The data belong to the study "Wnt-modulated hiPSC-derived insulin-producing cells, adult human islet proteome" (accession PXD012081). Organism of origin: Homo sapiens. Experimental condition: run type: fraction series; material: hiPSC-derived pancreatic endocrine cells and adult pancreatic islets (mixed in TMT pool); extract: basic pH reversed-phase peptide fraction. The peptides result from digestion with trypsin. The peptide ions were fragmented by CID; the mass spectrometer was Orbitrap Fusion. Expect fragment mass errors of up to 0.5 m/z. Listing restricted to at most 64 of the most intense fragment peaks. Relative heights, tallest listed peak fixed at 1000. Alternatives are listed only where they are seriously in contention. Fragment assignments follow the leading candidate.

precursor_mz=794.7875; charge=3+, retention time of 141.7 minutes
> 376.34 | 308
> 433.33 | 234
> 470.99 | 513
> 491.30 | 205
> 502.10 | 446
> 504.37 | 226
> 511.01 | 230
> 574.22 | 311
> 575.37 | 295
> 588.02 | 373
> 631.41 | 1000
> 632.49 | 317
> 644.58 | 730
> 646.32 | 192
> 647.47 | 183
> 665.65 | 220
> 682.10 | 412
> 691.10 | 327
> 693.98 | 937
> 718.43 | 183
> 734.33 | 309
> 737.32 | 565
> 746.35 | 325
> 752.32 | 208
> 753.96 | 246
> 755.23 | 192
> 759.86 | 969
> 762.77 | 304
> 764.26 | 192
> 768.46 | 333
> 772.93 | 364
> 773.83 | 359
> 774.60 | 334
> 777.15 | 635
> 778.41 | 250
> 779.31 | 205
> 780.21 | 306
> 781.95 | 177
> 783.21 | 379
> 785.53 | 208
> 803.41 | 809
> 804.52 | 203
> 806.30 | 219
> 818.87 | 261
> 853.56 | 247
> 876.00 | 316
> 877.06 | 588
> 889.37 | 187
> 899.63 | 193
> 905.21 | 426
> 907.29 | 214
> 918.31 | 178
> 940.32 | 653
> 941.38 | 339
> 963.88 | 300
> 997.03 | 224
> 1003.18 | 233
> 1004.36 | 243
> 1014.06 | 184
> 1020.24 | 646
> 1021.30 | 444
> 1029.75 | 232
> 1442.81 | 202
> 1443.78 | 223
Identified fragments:
| m/z | ion |
|---|---|
| 376.34 | y1 |
| 574.22 | y3 |
| 631.41 | y4 |
| 746.35 | y5 |
| 803.41 | y6 |
| 940.32 | y7 |
| 682.10 | y11²⁺ |
| 963.88 | y16²⁺ |
| 1020.24 | y17²⁺ |
| 691.10 | b4 |
| 806.30 | b5 |
| 907.29 | b6 |
| 665.65 | b10²⁺ |
| 1442.81 | b11 |
| 818.87 | b13²⁺ |
| 905.21 | b15²⁺ |
| 1004.36 | b17²⁺ |
| 889.37 | b6-H2O |
| 778.41 | a5 |
| 632.49 | y4 13C |
| 804.52 | y6 13C |
| 941.38 | y7 13C |
| 1443.78 | b11 13C |
Call: [TMT6plex]-NLAYDTLPVLIHGN[Deamidated]GPTK[TMT6plex] 0.95
Molecular formula: C103[13C]8H178N24[15N]2O31 | Monoisotopic mass: 2381.3360 Da | Protein: Procollagen-lysine,2-oxoglutarate 5-dioxygenase 1 (PLOD1, Q02809) | Residues: 230-247